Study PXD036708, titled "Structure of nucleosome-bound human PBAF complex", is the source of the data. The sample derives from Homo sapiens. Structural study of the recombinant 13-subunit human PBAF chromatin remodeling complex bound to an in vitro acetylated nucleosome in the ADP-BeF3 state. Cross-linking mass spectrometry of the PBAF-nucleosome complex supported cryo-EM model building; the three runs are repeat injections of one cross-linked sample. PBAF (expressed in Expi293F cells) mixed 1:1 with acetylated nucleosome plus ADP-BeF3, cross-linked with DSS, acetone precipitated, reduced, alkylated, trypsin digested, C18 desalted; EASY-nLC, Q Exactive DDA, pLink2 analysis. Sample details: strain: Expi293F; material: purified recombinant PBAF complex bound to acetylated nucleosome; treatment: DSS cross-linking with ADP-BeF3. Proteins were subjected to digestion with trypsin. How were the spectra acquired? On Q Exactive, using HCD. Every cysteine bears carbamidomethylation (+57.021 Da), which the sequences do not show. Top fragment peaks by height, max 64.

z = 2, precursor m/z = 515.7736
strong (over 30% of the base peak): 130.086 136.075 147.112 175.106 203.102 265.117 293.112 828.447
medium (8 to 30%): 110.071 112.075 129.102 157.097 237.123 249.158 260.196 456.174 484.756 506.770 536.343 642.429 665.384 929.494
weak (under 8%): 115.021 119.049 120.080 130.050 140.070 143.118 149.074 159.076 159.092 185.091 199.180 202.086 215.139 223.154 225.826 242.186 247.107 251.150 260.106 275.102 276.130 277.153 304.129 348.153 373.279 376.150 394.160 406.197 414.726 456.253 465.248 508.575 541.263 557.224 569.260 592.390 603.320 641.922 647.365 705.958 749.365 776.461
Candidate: TTYEYIIK - near certain, 99%
Precursor mass error: -5.4 ppm
Explained intensity: 81%
Observed mass: 1029.533 Da
Peak labels:
147.112  y1
260.196  y2
373.279  y3
536.343  y4
665.384  y5
828.447  y6
414.726  y6^2
929.494  y7
465.248  y7^2
203.102  b2
129.102  y1-18
130.086  y1-17
242.186  y2-18
185.091  b2-18
348.153  b3-18
175.106  a2
506.770  prec-18^2
237.123  int TY-28
247.107  int TY-18
249.158  int YI-28
265.117  int TY
275.102  int YE-18
277.153  int YI
293.112  int YE
376.150  int TYE-18
394.160  int TYE
406.197  int EYI
456.174  int YEY
557.224  int TYEY
569.260  int YEYI
136.075  imm(Y)